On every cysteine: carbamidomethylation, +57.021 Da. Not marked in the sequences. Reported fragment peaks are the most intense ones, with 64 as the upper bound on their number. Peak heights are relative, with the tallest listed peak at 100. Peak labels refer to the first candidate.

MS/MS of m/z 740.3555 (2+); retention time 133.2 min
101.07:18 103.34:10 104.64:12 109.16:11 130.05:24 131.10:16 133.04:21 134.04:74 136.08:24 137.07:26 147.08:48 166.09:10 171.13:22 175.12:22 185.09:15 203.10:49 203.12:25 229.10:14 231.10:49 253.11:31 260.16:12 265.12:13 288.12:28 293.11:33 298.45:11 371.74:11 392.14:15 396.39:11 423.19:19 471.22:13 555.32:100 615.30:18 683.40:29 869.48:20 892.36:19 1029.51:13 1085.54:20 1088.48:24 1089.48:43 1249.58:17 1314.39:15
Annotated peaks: 147.08 y1 +Q, 260.16 y2 +L, 555.32 y5 +PPT, 683.40 y6 +K, 869.48 y7 +W, 1029.51 y8 +C, 1249.58 y10 +GY, 231.10 b2 +TE, 288.12 b3 +G, 130.05 y1-NH3, 203.10 a2, 101.07 Imm-Q, 133.04 Imm-C(cam), 136.08 Imm-Y
Top candidate: TEGYCWKPPTLQ (99%)
Monoisotopic mass: 1478.6864 Da | Intensity explained: 45% | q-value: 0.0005 | Neutral mass: 1478.696 Da | Order taken from the database: T1-E2, P8-T10

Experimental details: This sample is of Physcomitrium patens origin. Conditions of this sample: material: protonema; treatment: high light; time: 1 h; mixed genotypes: wild type background (plastid roGFP2 sensor line) and gr1 knockout. The protease here was trypsin. Fragment spectra were generated by HCD and measured on Q Exactive.